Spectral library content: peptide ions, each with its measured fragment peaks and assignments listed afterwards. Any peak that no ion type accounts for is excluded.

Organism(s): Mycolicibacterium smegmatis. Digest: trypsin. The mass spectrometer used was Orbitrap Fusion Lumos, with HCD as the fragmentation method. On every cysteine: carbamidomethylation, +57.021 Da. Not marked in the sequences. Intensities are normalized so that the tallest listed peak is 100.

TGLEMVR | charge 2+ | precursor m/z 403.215
131.08 25 a2
159.08 33 b2
175.12 34 y1
215.14 8 internal LE-CO
243.13 8 internal LE
257.16 6 y2-NH3
272.16 6 b3
274.19 8 y2
388.20 6 y3-NH3
405.23 41 y3
516.26 11 y4-H2O
517.25 4 y4-NH3
534.27 100 y4
647.35 39 y5
704.37 36 y6
Probability: 0.99

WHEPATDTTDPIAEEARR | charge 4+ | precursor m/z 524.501
175.12 7 y1
217.08 6 internal TD
314.51 8 y8^3+
324.14 12 b2
366.19 6 y6^2+
453.19 12 b3
471.26 100 y8^2+
528.77 29 y9^2+
579.30 25 y10^2+
621.28 11 b5
629.82 19 y11^2+
630.32 19 y11^2+ iso1
678.33 10 y12-H2O^2+
687.33 15 y12^2+
Probability: 0.99

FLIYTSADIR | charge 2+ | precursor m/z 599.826
120.08 33 F immonium
136.08 11 Y immonium
175.12 13 y1
233.16 100 a2
261.16 92 b2
288.20 62 y2
374.24 17 b3
460.74 9 y8-H2O^2+
474.27 6 y4
561.30 20 y5
662.34 61 y6
807.39 10 y7-H2O
825.41 99 y7
938.49 67 y8
Probability: 0.99